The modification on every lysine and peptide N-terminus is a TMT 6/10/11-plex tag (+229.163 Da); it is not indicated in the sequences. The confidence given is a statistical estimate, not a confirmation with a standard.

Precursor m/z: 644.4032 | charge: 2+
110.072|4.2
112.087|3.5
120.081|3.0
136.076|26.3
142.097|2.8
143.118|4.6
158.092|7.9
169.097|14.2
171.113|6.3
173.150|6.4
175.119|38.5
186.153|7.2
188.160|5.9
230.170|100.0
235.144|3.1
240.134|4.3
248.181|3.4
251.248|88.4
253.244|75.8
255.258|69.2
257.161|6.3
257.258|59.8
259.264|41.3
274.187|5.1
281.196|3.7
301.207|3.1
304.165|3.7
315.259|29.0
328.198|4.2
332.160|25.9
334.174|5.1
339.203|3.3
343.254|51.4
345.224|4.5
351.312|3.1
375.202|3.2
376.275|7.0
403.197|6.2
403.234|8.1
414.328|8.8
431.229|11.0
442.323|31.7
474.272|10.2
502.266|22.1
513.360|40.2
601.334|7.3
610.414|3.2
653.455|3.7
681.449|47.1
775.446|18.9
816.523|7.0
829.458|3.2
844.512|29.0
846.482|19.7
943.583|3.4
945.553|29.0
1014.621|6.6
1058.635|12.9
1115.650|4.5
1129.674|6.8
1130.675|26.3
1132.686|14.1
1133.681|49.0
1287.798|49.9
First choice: LVAPAYVAVR
Assignment confidence: near certain
Formula: C58[13C]4H103N14[15N]O14
Precursor error: +0.4 ppm
Share of listed intensity explained: 55%
Backbone bonds with an ion: 9 of 9
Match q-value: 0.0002
Protein match: Peptidase A1 domain-containing protein (KIW84_056155, A0A9D5AGK5)
Protein's organism: Pisum sativum
Fragment annotation: 175.119 y1 | 274.187 y2 | 345.224 y3 | 775.446 y7 | 846.482 y8 | 945.553 y9 | 343.254 b1 | 442.323 b2 | 513.360 b3 | 610.414 b4 | 681.449 b5 | 844.512 b6 | 943.583 b7 | 1014.621 b8 | 158.092 y1-NH3 | 257.161 y2-NH3 | 328.198 y3-NH3 | 829.458 y8-NH3 | 315.259 a1 | 414.328 a2 | 653.455 a5 | 816.523 a6 | 1287.798 p | 240.134 APA internal | 332.160 PAY internal | 334.174 AYV internal | 339.203 VAPA internal | 403.197 APAY internal | 431.229 PAYV internal | 502.266 PAYVA internal | 601.334 PAYVAV internal | 112.087 Imm-R-NH3 | 136.076 Imm-Y | 230.170 whole tag

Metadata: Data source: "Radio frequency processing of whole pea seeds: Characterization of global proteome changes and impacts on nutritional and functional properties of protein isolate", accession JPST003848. Organism: Lathyrus oleraceus subsp. oleraceus. Sample details: material: seed protein isolate. Digestion was done with trypsin. The instrument was Q Exactive.